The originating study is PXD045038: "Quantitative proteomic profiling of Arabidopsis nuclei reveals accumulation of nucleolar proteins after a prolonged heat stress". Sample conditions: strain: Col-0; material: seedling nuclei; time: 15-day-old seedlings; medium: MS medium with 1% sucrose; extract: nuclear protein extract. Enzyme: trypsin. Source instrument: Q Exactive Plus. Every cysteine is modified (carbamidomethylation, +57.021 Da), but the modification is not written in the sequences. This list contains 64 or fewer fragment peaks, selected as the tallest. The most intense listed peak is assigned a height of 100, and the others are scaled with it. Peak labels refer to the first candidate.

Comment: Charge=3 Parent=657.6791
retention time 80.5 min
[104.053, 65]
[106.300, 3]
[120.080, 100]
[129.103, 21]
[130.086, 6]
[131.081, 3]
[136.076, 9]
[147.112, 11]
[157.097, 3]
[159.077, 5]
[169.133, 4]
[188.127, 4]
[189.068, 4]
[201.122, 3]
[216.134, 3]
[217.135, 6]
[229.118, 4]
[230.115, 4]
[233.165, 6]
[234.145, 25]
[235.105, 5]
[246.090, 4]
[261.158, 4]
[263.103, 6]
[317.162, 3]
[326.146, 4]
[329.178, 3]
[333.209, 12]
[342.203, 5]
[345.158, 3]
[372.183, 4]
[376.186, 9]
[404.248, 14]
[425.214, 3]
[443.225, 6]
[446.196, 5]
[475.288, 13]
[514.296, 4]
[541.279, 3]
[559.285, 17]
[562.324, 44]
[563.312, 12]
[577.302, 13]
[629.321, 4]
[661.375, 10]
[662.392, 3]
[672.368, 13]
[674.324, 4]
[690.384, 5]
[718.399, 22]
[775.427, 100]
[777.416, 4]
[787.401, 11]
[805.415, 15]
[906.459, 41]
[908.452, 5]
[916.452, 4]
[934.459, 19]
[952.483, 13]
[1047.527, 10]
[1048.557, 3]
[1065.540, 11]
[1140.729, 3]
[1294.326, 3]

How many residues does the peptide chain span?
A total of 20 residues.

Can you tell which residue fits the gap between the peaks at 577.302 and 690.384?
Spacing 113.082 -> leucine or isoleucine (L/I), residue mass 113.084.

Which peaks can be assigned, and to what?
imm. M at 104.053, imm. F at 120.080, y1-18 at 129.103, y1-17 at 130.086, a2 at 131.081, y1 at 147.112, internal-GV at 157.097, b2 at 159.077, internal-MG at 189.068, internal-ID-28 at 201.122, y2-18 at 216.134, internal-ID at 229.118, internal-SAA at 230.115, internal-FL-28 at 233.165, y2 at 234.145, internal-DF-28 at 235.105, internal-MGG at 246.090, internal-FL at 261.158, internal-DF at 263.103, y3 at 333.209, internal-LID at 342.203, internal-MGGV at 345.158, internal-IDF at 376.186, y4 at 404.248, b5-18 at 446.196, y5 at 475.288, b6-18 at 559.285, y6 at 562.324, b6 at 577.302, b7-18 at 672.368, b7 at 690.384, y8 at 718.399, y9 at 775.427, a8 at 777.416, b8-18 at 787.401, b8 at 805.415, y10 at 906.459, b9-18 at 934.459, b9 at 952.483, b10 at 1065.540

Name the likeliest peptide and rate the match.
TGTGFLIDFLMGGVSAAVSK
Assignment confidence: confident
Lower-ranked matches: n/a